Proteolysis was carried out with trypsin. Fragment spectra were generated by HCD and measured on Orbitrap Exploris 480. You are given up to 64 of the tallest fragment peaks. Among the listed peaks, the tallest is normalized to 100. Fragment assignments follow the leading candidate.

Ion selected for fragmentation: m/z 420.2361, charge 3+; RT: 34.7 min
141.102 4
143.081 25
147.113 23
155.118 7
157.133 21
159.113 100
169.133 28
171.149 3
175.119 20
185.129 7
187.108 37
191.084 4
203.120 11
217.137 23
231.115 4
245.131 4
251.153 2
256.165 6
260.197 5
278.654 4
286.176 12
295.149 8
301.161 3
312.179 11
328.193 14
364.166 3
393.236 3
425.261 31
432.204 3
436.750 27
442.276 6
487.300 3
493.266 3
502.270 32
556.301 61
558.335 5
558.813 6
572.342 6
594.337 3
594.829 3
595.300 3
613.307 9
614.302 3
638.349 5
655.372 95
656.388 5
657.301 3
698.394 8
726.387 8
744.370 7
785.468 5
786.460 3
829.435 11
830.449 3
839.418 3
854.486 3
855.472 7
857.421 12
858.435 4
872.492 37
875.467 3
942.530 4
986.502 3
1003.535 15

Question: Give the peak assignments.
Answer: y1 +K (147.11) | y2 +L (260.20) | y5 +PQS (572.34) | y7 +GR (785.47) | y7(2+) (393.24) | y8 +S (872.49) | y8(2+) (436.75) | y9 +M (1003.54) | y9(2+) (502.27) | y10(2+) +L (558.81) | y11(2+) +A (594.34) | b2 +AA (143.08) | b3 +L (256.17) | y8-H2O (854.49) | y8-NH3 (855.47) | y9-NH3 (986.50) | y9-H2O(2+) (493.27) | int(SGR) (301.16) | int(MSGR) (432.20)

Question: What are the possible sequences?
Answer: AALMSGRPQSLK
Match confidence: 99%

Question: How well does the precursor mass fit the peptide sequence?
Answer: m/z calculated: 420.2361. Resulting error: +0.1 ppm.